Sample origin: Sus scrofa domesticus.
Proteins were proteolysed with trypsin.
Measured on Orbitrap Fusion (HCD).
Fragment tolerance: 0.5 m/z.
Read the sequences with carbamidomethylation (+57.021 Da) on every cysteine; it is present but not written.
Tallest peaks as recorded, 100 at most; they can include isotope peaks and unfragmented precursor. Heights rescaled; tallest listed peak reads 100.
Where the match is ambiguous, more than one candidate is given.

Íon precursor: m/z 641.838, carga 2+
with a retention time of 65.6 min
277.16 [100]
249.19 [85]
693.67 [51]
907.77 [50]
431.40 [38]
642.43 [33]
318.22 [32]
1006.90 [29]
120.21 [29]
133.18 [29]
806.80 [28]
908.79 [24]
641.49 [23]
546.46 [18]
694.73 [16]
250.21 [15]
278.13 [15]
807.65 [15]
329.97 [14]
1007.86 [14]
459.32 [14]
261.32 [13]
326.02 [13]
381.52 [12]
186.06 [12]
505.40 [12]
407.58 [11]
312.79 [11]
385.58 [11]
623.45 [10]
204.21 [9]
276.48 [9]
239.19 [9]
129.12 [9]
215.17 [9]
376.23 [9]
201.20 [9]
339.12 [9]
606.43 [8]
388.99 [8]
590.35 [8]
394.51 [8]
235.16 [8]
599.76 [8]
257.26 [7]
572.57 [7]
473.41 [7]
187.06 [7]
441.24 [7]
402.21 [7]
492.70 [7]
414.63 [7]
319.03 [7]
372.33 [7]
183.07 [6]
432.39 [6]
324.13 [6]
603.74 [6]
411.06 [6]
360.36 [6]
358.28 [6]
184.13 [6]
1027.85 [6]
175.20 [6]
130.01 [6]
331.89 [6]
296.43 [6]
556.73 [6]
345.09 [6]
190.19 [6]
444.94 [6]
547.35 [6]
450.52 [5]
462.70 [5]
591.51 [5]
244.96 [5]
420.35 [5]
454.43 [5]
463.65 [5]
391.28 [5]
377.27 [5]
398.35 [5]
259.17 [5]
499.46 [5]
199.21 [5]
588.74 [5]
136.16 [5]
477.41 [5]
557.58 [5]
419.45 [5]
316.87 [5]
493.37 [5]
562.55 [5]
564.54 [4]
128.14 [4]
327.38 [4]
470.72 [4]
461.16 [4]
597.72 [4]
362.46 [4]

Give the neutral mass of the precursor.
By the relation M = (m/z − 1.00728) × 2, M is 1281.661 Da.

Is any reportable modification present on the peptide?
No, none.

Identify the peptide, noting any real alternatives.
1) FEVTIFDLGGGK | very high, 99%

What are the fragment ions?
y1-H2O at 129.12; y2 at 204.21; a2 at 249.19; b2-H2O at 259.17; y3 at 261.32; b2 at 277.16; y4 at 318.22; b3-H2O at 358.28; b3 at 376.23; y5 at 431.40; y5 isotope at 432.39; b4-H2O at 459.32; b4 at 477.41; y6 at 546.46; y6 isotope at 547.35; a5 at 562.55; b5-H2O at 572.57; b5 at 590.35; y7 at 693.67; y7 isotope at 694.73; y8 at 806.80; y8 isotope at 807.65; y9 at 907.77; y9 isotope at 908.79; y10 at 1006.90; y10 isotope at 1007.86

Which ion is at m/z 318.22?
That's y4 at m/z 318.22, in other words the last 4 residues (GGGK), charge 1+.